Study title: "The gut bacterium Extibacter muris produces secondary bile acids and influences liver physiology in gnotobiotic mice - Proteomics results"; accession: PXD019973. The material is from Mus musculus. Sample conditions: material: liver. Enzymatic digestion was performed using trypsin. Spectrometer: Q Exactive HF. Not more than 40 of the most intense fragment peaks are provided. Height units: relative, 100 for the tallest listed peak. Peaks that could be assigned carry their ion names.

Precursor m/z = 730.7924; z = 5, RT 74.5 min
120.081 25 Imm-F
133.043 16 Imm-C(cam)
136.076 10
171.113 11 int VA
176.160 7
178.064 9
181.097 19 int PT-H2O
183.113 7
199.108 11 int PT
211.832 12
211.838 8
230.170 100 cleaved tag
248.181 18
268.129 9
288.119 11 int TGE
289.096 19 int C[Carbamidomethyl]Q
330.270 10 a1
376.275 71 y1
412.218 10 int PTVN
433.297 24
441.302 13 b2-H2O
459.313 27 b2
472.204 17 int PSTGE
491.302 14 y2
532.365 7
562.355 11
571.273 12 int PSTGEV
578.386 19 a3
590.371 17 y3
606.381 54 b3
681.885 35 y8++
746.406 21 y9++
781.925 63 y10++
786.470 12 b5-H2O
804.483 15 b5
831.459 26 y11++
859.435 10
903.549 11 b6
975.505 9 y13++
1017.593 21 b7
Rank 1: K[TMT6plex]TFPTVNPSTGEVIC[Carbamidomethyl]QVAEGNK[TMT6plex]EDVDK[TMT6plex] - 0.98
Calculated mass: 3648.9278 Da
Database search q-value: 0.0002
Species: Mus musculus
Order not shown by the fragments: K1-T2, P4-T5, P8-I14, C15-Q16, G20-D24